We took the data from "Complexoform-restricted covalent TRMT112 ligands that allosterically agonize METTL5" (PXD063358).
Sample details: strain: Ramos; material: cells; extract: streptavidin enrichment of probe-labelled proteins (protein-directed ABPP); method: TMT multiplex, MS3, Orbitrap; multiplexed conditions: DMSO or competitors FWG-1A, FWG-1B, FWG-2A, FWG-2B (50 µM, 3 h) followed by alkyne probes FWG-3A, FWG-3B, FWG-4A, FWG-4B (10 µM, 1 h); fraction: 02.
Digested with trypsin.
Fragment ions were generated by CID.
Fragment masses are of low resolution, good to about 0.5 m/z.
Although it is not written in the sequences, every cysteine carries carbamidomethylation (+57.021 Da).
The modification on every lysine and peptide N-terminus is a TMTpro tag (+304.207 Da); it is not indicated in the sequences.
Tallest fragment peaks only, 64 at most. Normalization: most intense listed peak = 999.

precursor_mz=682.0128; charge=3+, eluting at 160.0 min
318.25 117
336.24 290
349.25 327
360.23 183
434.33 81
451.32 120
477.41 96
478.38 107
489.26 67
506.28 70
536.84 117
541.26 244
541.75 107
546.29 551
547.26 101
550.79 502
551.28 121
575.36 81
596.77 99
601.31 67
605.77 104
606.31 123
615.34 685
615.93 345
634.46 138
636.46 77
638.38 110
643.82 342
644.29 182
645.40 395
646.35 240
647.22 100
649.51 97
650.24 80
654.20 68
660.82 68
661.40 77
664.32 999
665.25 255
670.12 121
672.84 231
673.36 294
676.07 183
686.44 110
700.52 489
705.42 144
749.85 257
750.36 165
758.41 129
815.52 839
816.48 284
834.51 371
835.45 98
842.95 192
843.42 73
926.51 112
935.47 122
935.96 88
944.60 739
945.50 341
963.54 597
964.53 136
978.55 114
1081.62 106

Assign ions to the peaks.
y3: 360.23
y4: 489.26
y5: 546.29
y6: 645.40
y7: 758.41
y8: 815.52
y9: 944.60
y10: 1081.62
y10(2+): 541.26
y11(2+): 605.77
b1: 434.33
b3: 634.46
b4: 705.42
b5: 834.51
b6: 963.54
b7(2+): 550.79
b8(2+): 615.34
b9(2+): 643.82
b10(2+): 700.52
b11(2+): 749.85
b13(2+): 842.95
b15(2+): 935.47
y12-H2O(2+): 661.40
b15-H2O(2+) or y9-H2O: 926.51
parent-H2O(3+): 676.07
y5 13C: 547.26
b5 13C: 835.45
y9 13C: 945.50
b6 13C: 964.53

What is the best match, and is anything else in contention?
ESLAEEHEGLVGEGQR 0.99